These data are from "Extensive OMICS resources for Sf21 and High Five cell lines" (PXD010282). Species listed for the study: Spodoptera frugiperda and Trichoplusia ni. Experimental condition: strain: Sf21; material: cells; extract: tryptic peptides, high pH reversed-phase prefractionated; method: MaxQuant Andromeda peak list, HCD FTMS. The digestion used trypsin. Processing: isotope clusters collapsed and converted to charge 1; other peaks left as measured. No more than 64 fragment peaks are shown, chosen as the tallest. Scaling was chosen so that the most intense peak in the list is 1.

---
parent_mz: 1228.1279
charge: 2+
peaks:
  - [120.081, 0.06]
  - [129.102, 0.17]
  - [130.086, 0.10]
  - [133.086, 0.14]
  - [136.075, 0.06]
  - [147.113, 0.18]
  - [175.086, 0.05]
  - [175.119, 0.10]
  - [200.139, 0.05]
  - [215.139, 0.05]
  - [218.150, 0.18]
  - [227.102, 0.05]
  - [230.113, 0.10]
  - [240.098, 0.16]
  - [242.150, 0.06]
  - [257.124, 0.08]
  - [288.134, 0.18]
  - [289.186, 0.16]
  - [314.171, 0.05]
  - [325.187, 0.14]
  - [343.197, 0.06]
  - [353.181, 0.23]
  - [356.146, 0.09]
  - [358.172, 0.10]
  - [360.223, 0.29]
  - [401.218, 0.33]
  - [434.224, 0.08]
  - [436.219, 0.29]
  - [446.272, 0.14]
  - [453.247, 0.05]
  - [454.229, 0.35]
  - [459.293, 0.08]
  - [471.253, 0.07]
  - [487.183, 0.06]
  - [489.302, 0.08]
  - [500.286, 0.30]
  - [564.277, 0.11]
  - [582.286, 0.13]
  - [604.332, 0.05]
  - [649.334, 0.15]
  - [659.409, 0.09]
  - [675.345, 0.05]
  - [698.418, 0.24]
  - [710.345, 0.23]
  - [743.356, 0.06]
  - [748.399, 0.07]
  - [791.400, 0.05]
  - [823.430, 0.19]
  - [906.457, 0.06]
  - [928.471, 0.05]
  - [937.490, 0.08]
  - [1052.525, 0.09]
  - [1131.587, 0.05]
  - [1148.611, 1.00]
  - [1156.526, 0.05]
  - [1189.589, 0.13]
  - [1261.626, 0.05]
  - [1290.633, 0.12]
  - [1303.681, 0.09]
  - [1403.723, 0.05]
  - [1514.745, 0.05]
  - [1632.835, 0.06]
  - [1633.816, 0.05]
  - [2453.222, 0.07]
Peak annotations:
  129.102 y1-H2O
  130.086 y1-NH3
  136.075 immonium Y
  147.113 y1
  200.139 y2-H2O
  215.139 internal-LT
  218.150 y2
  230.113 internal-TQ
  240.098 b2
  242.150 internal-QL
  257.124 internal-QQ
  289.186 y3
  325.187 a3
  343.197 y4-NH3
  353.181 b3
  358.172 internal-TQQ
  360.223 y4
  436.219 b4-H2O
  454.229 b4
  459.293 y5
  471.253 internal-QLTQ
  564.277 b5-H2O
  582.286 b5
  659.409 y7
  710.345 b6
  823.430 b7
  906.457 b8-H2O
  928.471 y17-H2O++
  937.490 y9
  1052.525 b9
  1189.589 y11
  1290.633 y12
  1403.723 b12
  1514.745 y14-NH3
  1632.835 y15
Best hit: (pyro)-QQLTQQLTQLTHDYDSLVAAAK
Estimated probability: 99%
Other candidates: none found
Molecular formula: C107H171N29O37
Bond coverage: 17 of 21
Neutral mass: 2454.241 Da